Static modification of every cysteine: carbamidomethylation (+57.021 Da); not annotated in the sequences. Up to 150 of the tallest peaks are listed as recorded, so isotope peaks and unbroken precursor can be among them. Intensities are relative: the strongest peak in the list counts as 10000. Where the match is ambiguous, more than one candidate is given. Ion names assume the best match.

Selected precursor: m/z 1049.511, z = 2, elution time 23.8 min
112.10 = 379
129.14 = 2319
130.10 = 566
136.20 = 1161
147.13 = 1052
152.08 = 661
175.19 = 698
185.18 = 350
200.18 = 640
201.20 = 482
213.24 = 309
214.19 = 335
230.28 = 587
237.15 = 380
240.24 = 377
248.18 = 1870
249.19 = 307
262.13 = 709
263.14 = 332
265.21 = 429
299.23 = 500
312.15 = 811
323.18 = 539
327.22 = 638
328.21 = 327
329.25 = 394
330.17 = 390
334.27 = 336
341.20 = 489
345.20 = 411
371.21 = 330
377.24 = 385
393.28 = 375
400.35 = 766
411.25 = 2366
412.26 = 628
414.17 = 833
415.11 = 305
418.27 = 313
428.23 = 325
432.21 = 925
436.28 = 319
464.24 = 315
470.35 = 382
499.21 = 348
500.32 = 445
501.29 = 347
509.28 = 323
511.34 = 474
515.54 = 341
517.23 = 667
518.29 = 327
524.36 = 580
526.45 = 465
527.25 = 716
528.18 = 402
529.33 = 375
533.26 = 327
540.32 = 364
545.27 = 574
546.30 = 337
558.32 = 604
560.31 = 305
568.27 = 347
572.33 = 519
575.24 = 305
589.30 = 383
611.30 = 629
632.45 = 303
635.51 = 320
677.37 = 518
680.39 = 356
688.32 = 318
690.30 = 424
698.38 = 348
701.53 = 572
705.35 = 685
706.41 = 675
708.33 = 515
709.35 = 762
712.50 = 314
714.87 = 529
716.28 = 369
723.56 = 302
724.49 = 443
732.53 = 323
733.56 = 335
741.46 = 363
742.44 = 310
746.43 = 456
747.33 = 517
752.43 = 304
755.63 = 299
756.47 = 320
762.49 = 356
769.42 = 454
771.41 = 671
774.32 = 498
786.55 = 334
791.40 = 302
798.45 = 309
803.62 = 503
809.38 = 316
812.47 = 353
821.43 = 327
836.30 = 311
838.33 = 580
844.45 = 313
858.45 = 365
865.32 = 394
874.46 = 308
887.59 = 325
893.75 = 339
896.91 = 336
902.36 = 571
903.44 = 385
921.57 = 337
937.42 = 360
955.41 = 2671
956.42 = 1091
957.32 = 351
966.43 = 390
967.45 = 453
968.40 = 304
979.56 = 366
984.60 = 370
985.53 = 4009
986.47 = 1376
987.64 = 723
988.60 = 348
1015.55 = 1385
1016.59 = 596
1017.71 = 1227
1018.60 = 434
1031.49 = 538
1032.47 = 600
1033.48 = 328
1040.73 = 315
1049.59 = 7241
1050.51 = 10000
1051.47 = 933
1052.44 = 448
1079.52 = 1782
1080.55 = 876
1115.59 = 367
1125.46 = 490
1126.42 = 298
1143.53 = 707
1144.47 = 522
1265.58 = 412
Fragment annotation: y1-18 (129.14), Y immonium (136.20), y1 (147.13), a2 (214.19), y2 (248.18), b3-17 (312.15), b3 (329.25), a4 (400.35), y3 (411.25), y3+i (412.26), b4 (428.23), y4 (524.36), b5-17 (558.32), b5 (575.24), y5 (611.30), b6 (632.45), a7 (741.46), b7-17 (752.43), y14^2 (762.49), b7 (769.42), y6 (771.41), a8 (798.45), b8-17 (809.38), b16^2 (844.45), y7 (858.45), y8-18 (937.42), y8 (955.41), y18^2 (985.53), prec-18^2 (1040.73), b11 (1143.53), b11+i (1144.47)
Match: KISVM[+15.9949]GHGM[+15.9949]GIPSCSIYTK
Confidence: firm, 99%
Also possible: -
Elemental formula: C89H148N24O28S3
Calculated monoisotopic mass: 2097.0057 Da
Protein match: Purine nucleoside phosphorylase DeoD-type (deoD, P0ABP9)
Position in protein: 57-75
Organism: Escherichia coli
Precursor neutral mass: 2097.007 Da
Residues whose order the peaks leave open: I2-S3, G8-I11

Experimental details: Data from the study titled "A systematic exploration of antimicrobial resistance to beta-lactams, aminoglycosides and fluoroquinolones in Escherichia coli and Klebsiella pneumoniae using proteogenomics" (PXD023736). This sample is of Escherichia coli origin. enzyme=trypsin. Fragment spectra were generated by HCD and measured on Orbitrap Fusion Lumos. The fragment scans are low resolution (about ±0.5 m/z).